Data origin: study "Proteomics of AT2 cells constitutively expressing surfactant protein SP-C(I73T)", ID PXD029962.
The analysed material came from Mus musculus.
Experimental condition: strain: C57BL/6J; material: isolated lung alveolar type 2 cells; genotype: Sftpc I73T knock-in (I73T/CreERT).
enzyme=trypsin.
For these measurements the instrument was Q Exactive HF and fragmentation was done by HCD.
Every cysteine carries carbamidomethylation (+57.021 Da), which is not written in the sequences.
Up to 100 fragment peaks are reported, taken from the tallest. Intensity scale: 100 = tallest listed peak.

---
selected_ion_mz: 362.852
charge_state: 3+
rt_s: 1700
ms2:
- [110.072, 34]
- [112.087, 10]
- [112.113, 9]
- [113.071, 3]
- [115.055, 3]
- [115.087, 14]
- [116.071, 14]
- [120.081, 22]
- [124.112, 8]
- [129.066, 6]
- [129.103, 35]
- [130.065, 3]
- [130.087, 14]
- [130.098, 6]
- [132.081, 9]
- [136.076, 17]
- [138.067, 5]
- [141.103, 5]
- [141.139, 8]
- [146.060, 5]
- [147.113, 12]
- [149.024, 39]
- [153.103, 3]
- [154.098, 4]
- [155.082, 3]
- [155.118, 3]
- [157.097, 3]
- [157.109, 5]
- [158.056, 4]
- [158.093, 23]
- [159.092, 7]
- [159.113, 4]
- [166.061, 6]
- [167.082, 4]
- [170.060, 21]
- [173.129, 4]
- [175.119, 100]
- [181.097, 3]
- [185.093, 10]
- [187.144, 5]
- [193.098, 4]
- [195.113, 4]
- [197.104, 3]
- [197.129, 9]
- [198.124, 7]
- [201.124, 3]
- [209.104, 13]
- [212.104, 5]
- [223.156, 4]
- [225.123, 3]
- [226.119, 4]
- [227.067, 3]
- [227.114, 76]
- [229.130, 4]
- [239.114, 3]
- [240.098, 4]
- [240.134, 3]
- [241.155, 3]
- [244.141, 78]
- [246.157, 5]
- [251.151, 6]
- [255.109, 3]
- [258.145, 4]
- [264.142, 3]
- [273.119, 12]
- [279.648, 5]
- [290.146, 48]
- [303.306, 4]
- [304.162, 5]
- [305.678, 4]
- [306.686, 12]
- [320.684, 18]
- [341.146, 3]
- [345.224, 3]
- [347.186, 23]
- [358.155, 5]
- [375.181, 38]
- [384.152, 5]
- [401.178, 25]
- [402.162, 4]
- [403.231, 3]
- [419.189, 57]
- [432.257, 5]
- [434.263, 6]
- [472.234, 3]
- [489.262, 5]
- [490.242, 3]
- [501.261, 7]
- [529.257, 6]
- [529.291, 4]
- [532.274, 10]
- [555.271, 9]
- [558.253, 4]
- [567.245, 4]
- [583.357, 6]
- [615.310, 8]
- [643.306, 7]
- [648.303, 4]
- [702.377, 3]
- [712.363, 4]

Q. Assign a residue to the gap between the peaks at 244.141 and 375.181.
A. The peaks are 131.040 apart, matching methionine (M) with residue mass 131.040.

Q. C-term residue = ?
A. R (arginine).

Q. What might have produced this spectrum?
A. SRMPT(-18.01)LEDR (confidence 90%)

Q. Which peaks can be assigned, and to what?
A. 175.119: y1, 244.141: b2, 227.114: b2-NH3, 419.189: y3, 290.146: y2, 375.181: b3, 401.178: y3-H2O, 347.186: a3, 158.093: y1-NH3, 273.119: y2-NH3, 112.087: immonium R-NH3, 532.274: y4, 197.129: int. T(-18.01)L, 555.271: b5, 615.310: y5, 157.109: y1-H2O, 358.155: b3-NH3, 712.363: y6, 402.162: y3-NH3, 153.103: int. PT(-18.01)-CO, 472.234: b4, 181.097: int. PT(-18.01)

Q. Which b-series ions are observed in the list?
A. b2, b3, b4 and b5.

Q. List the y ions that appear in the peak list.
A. y1, y2, y3, y4, y5 and y6.

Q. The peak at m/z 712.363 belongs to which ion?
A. Ion y6 is the peak at m/z 712.363: the last 6 residues (PTLEDR), charge 1+.

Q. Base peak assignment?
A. The peak at m/z 175.119 belongs to y1, i.e. the last residue (R), charge 1+.